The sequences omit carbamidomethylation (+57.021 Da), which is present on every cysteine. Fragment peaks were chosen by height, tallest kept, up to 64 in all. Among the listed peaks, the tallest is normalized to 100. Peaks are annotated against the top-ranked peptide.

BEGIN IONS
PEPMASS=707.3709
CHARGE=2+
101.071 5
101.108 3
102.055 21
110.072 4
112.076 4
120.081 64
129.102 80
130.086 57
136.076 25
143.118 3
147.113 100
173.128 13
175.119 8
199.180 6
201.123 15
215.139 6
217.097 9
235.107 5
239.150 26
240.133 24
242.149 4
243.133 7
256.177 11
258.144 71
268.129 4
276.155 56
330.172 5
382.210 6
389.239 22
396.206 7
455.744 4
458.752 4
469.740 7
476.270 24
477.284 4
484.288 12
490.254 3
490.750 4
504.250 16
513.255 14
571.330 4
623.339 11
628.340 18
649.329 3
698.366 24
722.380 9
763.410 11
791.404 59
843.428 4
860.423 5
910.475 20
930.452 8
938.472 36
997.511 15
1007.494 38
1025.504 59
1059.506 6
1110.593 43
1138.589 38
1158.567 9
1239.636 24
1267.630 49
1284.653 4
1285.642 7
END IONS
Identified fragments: 147.113 [y(1) +K], 276.155 [y(2) +E], 389.239 [y(3) +L], 476.270 [y(4) +S], 623.339 [y(5) +F], 843.428 [y(7) +GY], 930.452 [y(8) +S], 1059.506 [y(9) +E], 1158.567 [y(10) +V], 256.177 [b(2) +VR], 484.288 [b(4) +VE], 628.340 [b(6) +SG], 791.404 [b(7) +Y], 396.206 [b(7)^2], 938.472 [b(8) +F], 469.740 [b(8)^2], 1025.504 [b(9) +S], 513.255 [b(9)^2], 1138.589 [b(10) +L], 1267.630 [b(11) +E], 129.102 [y(1)-H2O], 130.086 [y(1)-NH3], 258.144 [y(2)-H2O], 649.329 [y(11)-NH3^2], 239.150 [b(2)-NH3], 1007.494 [b(9)-H2O], 504.250 [b(9)-H2O^2], 763.410 [a(7)], 910.475 [a(8)], 997.511 [a(9)], 1110.593 [a(10)], 1239.636 [a(11)], 698.366 [precursor-H2O^2], 173.128 [internal SL-CO], 201.123 [internal SL], 215.139 [internal LE-CO], 217.097 [internal FS-H2O], 235.107 [internal FS], 243.133 [internal LE], 101.108 [Imm-K], 102.055 [Imm-E], 120.081 [Imm-F], 136.076 [Imm-Y]
Ranked matches:
1. VRVESGYFSLEK | almost certain
Theoretical neutral mass: 1412.7300 Da
Mass error: -1.9 ppm
Explained intensity: 90%
Bond coverage: 10 of 11
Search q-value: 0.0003

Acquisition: The origin of the sample is Mus musculus. Digestion of the proteins employed trypsin. Data acquired on Q Exactive.